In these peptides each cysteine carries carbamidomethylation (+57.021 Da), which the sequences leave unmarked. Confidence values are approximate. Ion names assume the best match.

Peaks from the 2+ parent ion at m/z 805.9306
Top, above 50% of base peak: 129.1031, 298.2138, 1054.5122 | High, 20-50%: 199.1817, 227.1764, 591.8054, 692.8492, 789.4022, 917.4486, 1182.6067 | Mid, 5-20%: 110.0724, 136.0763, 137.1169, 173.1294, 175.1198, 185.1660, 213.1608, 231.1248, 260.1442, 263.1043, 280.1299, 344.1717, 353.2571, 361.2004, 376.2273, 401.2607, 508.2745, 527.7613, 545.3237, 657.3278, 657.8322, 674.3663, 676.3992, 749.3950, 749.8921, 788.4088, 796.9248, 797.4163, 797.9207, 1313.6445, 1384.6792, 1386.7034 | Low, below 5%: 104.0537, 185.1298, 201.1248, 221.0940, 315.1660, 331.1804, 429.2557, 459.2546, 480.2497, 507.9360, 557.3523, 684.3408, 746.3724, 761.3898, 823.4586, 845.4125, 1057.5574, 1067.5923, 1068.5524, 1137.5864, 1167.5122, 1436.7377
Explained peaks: 104.0537 [immonium M] | 110.0724 [immonium H] | 175.1198 [y1] | 185.1298 [int LA] | 199.1817 [a2] | 227.1764 [b2] | 260.1442 [int MK] | 298.2138 [b3] | 331.1804 [int AMK] | 344.1717 [y2-NH3] | 361.2004 [y2] | 401.2607 [a4] | 429.2557 [b4] | 527.7613 [y8++] | 545.3237 [y4] | 557.3523 [b5] | 591.8054 [y9++] | 657.3278 [y10++] | 657.8322 [y10++ isotope] | 674.3663 [y5] | 676.3992 [b6-H2O] | 684.3408 [y11-NH3++] | 692.8492 [y11++] | 749.3950 [y12++] | 749.8921 [y12++ isotope] | 788.4088 [y6] | 796.9248 [precursor-H2O++] | 797.4163 [precursor-NH3++] | 797.9207 [precursor-NH3++ isotope] | 823.4586 [b7] | 917.4486 [y7] | 1054.5122 [y8] | 1137.5864 [b10] | 1182.6067 [y9] | 1313.6445 [y10] | 1384.6792 [y11] | 1436.7377 [b12]
Interpretation: LLAMKHENEALWR
Chance of being right: 99%
Modified residues: none
Theoretical neutral mass: 1609.8399 Da
Precursor mass error: +4.2 ppm
Backbone bonds with an ion: 12 of 12
Source protein: Heat shock factor protein 1 (HSF1, Q00613)
Observed mass: 1609.847 Da

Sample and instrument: Biological source: Homo sapiens. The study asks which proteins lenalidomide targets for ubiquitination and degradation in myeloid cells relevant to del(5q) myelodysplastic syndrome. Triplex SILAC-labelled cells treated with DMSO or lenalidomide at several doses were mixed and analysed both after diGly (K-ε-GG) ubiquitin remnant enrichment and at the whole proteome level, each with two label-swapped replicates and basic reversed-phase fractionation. Experimental condition: extract: whole proteome; method: triplex SILAC (light/medium/heavy), basic reversed-phase fractionation, Q Exactive; silac mix: light DMSO, medium lenalidomide 1 uM, heavy lenalidomide 10 uM; fraction: 15. Enzymatic digestion was performed using trypsin. Fragmentation by HCD.